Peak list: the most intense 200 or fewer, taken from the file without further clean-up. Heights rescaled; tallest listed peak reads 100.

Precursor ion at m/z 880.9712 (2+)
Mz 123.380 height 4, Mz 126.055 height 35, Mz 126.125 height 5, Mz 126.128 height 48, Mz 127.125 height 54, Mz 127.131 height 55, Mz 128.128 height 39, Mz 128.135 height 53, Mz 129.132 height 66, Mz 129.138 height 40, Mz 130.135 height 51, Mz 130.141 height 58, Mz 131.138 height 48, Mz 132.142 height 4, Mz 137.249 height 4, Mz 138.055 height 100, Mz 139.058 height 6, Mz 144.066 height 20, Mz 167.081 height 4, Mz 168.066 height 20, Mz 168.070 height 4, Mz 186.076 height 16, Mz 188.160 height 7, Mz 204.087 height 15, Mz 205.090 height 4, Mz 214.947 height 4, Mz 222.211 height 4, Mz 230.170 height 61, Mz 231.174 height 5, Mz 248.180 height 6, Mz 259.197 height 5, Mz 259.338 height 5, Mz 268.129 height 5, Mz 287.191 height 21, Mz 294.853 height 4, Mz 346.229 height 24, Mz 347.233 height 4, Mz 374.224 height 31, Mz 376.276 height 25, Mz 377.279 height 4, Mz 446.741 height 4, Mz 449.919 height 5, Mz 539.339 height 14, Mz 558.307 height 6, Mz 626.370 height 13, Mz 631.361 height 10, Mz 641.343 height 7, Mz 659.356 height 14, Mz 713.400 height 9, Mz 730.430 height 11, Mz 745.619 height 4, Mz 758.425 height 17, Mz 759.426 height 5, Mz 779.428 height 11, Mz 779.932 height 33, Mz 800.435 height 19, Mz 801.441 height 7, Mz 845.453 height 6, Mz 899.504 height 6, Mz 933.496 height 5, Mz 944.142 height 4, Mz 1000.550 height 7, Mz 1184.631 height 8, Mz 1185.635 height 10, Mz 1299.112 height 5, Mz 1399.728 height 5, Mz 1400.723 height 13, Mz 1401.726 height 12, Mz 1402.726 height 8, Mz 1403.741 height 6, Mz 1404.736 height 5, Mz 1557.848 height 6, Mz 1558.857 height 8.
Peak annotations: reporter ion (126.125), reporter ion (126.128), reporter ion (127.125), reporter ion (127.131), reporter ion (128.128), reporter ion (128.135), reporter ion (129.132), reporter ion (129.138), reporter ion (130.135), reporter ion (130.141), reporter ion (131.138), reporter ion+i (132.142), ox HexNAc fragment (138.055), ox HexNAc fragment+i (139.058), ox HexNAc fragment (144.066), ox HexNAc-2H2O (168.066), ox HexNAc-H2O (186.076), ox HexNAc (204.087), ox HexNAc+i (205.090), intact tag (230.170), intact tag+i (231.174), a1 (259.197), b1 (287.191), a2 (346.229), a2+i (347.233), b2 (374.224), y1 (376.276), y1+i (377.279), y2 (539.339), b4 (558.307), y3 (626.370), a5 (631.361), b5-H2O (641.343), b5 (659.356), y4 (713.400), a6 (730.430), b6 (758.425), b6+i (759.426), Y0²⁺ (779.428), y5 (800.435), y5+i (801.441), b7 (845.453), y6 (899.504), y7 (1000.550), y9 (1184.631), y9+i (1185.635), Y0 (1557.848), Y0+i (1558.857)
Candidate: [TMT6plex]-GSPSTVSSSYK[TMT6plex], carrying O-linked sugar of composition HexNAc1 (+203.079 Da) at an undetermined site (90%)

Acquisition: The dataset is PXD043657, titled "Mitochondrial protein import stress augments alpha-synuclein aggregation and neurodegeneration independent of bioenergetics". Material from Mus musculus was analysed. Experimental condition: material: spinal cord, Triton X-100 insoluble fraction; extract: 0.5% Triton X-100 insoluble fraction. Cleaved with trypsin. The instrument used was Orbitrap Fusion Lumos.